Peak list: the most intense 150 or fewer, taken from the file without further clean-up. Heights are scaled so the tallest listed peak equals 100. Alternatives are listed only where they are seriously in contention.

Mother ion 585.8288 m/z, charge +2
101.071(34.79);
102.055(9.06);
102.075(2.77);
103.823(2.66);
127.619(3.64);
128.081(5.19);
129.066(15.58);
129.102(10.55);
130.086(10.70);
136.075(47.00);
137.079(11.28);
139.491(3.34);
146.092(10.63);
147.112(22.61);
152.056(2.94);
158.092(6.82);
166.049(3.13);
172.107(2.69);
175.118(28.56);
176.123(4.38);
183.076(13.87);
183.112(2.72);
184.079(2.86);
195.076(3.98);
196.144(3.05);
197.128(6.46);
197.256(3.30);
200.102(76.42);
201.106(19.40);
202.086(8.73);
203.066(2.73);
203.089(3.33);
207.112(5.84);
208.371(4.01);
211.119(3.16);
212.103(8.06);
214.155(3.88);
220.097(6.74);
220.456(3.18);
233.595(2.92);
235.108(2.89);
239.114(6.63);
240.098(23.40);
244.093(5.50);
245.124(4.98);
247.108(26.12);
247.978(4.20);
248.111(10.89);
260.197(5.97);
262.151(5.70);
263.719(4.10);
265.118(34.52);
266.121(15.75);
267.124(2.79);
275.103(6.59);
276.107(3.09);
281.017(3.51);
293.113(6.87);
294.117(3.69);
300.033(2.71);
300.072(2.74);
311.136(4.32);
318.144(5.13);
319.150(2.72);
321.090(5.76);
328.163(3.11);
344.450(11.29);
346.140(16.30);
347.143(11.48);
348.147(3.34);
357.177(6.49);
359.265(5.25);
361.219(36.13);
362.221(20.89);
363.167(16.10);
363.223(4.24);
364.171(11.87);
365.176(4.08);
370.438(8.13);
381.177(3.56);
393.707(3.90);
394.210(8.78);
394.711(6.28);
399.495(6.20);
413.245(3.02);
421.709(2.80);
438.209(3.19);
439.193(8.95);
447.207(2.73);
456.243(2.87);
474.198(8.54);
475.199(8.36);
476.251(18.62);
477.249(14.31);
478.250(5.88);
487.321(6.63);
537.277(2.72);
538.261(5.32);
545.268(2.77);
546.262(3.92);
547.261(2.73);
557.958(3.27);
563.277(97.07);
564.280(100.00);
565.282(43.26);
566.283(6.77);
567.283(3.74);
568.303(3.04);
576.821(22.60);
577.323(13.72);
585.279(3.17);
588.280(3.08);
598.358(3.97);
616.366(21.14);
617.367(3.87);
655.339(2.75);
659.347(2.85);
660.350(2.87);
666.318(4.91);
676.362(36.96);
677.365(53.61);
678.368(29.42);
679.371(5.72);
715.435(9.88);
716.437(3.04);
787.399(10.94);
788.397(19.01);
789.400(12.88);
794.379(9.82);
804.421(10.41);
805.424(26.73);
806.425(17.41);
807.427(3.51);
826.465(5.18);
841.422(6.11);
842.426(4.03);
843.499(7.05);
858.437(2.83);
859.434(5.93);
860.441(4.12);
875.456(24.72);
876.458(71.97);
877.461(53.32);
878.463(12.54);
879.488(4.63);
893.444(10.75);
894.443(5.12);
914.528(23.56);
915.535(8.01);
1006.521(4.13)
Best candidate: QQAQVEQVLK - very high, 99%
PTMs: none
Elemental formula: C50H87N15O17
Theoretical neutral mass: 1169.6404 Da
Matched intensity: 19%
Cleavages seen: 8 of 9
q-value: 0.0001
Protein match: Alanine--tRNA ligase (alaS, Q8X3W8)
Residues: 352-361
Marked peaks:
y1	147.112
y2	260.197
y3	359.265
y4	487.321
y5	616.366
y6	715.435
y7	843.499
y8	914.528
b3	328.163
y1-H2O	129.102
y1-NH3	130.086
y5-H2O	598.358
y7-NH3	826.465
y7-H2O^2	413.245
b2-H2O	239.114
b2-NH3	240.098
b3-NH3	311.136
b4-H2O	438.209
b4-NH3	439.193
b5-H2O	537.277
b5-NH3	538.261
b6-H2O	666.318
b7-H2O	794.379
b8-H2O	893.444
b9-H2O	1006.521
a1	101.071
p-H2O^2	576.821
int(QVE)	357.177
int(VEQV)	456.243
imm. E	102.055
a1 iso1	102.075
p-H2O^2 iso1	577.323
y5 iso1	617.367
y6 iso1	716.437
b8-H2O iso1	894.443
y8 iso1	915.535
Likely also present: EYAQLSDVSR [z=2] - y1 175.118, y2 262.151, b2 293.113, y3 361.219, y5 563.277, y6 676.362, y7 804.421, y8 875.456

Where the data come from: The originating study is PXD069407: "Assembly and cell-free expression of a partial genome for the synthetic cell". Conditions of this sample: material: cell-free expression reaction (PURE system); time: 16 h at 37 °C; extract: tryptic digest. The proteins had been digested by trypsin. Which instrument? Q Exactive.